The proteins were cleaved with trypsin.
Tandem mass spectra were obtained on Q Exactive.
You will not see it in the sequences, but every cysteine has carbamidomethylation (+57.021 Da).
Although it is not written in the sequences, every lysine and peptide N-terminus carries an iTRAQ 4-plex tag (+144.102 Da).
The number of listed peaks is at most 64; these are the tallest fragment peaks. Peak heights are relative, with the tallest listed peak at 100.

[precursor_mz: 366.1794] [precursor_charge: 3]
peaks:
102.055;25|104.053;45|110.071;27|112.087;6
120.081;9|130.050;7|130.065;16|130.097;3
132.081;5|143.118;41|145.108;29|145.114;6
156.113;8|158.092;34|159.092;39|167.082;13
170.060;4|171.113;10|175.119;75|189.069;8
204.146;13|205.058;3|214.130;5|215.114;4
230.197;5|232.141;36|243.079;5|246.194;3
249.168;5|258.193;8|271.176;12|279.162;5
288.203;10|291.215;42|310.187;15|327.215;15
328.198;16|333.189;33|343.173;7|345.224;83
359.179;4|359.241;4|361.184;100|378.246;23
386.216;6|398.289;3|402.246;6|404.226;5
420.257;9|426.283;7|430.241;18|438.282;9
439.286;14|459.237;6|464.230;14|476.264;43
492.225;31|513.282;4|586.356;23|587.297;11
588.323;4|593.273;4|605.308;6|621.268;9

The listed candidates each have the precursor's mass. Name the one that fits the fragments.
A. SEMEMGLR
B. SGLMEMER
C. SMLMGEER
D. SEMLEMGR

A, sequence SEMEMGLR. Totals of matched b and y ions: 9 for A, 3 for B, 4 for C and 5 for D.

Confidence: 99%
Fragment ions: Imm-E 102.06 | Imm-M 104.05 | Imm-R-NH3 112.09 | internal-GL-CO 143.12 | whole tag 145.11 | y1-NH3 158.09 | internal-GL 171.11 | y1 175.12 | internal-MG 189.07 | a1 204.15 | b1 232.14 | y2-NH3 271.18 | y2 288.20 | y3-H2O 327.22 | y3-NH3 328.20 | a2 333.19 | b2-H2O 343.17 | y3 345.22 | b2 361.18 | y4-NH3 459.24 | a3 464.23 | y4 476.26 | b3 492.23 | y5-H2O 587.30 | a4 593.27 | y5 605.31 | b4 621.27